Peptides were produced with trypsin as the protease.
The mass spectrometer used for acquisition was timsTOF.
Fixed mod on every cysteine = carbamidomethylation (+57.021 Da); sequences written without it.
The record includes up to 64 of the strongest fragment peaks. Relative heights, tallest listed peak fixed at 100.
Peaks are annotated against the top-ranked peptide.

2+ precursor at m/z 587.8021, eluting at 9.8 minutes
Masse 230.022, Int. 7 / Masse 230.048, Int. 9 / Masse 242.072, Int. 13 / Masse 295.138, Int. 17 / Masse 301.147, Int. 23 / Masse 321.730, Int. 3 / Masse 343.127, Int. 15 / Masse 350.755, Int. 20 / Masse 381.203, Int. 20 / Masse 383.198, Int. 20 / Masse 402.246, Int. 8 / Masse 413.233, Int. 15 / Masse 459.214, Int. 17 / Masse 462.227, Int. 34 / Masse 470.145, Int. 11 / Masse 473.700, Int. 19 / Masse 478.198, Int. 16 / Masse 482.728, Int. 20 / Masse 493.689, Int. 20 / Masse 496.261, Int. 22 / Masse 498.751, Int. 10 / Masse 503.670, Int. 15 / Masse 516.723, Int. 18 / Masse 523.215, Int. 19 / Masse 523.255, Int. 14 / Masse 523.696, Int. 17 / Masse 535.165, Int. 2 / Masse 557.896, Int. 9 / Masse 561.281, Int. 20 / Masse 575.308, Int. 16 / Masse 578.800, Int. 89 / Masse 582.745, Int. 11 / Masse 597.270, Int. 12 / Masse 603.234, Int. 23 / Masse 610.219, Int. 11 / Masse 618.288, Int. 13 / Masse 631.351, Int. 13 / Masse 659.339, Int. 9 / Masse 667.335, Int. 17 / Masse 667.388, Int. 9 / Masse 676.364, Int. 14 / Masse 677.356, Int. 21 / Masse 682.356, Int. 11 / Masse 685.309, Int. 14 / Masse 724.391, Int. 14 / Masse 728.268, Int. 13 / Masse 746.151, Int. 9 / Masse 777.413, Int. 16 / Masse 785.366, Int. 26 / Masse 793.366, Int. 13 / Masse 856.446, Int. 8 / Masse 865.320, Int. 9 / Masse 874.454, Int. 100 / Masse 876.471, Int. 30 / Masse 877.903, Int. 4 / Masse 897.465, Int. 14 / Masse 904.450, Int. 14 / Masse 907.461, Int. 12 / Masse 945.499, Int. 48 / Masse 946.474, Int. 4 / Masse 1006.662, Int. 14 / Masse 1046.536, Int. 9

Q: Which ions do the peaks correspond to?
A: 462.23 (y_5) | 575.31 (y_6) | 676.36 (y_7) | 777.41 (y_8) | 874.45 (y_9) | 945.50 (y_10) | 1046.54 (y_11) | 301.15 (b_3) | 659.34 (y_7-NH3) | 856.45 (y_9-H2O) | 578.80 (precursor-H2O++) | 413.23 (int(PTTL))

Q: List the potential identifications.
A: QTAPTTLGGSNK
Probability: 99%

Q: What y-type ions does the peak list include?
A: y5, y6, y7, y8, y9, y10 and y11.

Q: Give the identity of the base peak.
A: mz=874.454; ion=y_9; description=the last 9 residues (PTTLGGSNK), charge 1+

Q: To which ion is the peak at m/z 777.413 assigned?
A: Peak m/z 777.413 -> y_8: the last 8 residues (TTLGGSNK), charge 1+.